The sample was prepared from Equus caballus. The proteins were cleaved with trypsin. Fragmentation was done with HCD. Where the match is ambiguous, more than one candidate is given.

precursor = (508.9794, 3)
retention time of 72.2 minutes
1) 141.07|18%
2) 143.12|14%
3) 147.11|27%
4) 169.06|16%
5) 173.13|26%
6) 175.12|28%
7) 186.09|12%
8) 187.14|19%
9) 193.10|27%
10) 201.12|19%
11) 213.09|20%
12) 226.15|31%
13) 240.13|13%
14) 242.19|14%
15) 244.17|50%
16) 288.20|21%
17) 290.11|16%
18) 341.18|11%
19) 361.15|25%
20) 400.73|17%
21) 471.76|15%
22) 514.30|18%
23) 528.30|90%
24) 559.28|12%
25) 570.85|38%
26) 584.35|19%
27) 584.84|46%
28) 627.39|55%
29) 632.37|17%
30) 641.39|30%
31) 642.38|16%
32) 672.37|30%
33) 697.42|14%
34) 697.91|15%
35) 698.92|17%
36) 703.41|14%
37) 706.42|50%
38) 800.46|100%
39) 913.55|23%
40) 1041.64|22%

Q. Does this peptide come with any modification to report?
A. The answer is no.

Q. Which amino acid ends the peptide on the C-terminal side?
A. Lysine, written K.

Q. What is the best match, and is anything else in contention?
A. ISSRIDLNRLLPK [99%]

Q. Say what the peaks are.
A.
y1 147.11
y2 244.17
y12²⁺ 706.42
b2 201.12
b6 672.37
b9²⁺ 528.30
b10²⁺ 584.84
b11²⁺ 641.39
y2-H2O 226.15
y12-H2O²⁺ 697.42
y12-NH3²⁺ 697.91
b11-H2O²⁺ 632.37
a2 173.13

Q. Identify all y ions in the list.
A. y1, y2 and y12.

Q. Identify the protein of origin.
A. Uterine serpin (D5SHI5), residues 316 to 328 (other genes whose proteins hold it: 4).